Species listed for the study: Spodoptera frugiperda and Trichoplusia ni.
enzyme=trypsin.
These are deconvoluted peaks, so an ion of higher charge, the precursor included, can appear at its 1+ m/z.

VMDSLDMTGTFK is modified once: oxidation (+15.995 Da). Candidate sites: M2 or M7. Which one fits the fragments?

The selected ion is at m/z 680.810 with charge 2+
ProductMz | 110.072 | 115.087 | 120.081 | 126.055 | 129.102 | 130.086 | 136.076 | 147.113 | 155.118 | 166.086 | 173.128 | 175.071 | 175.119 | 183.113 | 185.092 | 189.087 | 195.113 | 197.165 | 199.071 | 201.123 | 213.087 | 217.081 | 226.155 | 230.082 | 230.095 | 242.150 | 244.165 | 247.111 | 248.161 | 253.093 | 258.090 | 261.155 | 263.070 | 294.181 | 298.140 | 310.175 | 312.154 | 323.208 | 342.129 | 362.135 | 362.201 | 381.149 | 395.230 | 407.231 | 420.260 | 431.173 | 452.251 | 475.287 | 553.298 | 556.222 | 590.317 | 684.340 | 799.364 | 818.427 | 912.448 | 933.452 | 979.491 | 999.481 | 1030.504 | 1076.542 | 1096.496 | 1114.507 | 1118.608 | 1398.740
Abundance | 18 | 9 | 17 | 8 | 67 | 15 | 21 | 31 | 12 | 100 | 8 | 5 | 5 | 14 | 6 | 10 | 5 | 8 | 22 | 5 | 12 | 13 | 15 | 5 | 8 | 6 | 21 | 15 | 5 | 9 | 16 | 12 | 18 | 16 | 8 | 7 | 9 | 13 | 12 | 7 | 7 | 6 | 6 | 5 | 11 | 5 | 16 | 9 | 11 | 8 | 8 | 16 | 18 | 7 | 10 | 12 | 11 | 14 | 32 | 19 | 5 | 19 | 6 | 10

y6 at 684.340, y7 at 799.364 and y10 at 1114.507 can be matched with the modification on M2, but not with it on M7. The modification sits at M2, so the peptide is VM[+15.9949]DSLDMTGTFK.

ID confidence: 99%
Peak annotations: 129.102 is y1-H2O | 147.113 is y1 | 1114.507 is y10 | 799.364 is y7 | 120.081 is imm F | 684.340 is y6 | 452.251 is y4 | 294.181 is y2 | 247.111 is b2 | 130.086 is y1-NH3 | 183.113 is b2-CH4SO | 999.481 is y9 | 553.298 is y5 | 912.448 is y8 | 298.140 is b3-CH4SO | 362.135 is b3 | 395.230 is y3 | 431.173 is int(DSLD) | 1096.496 is y10-H2O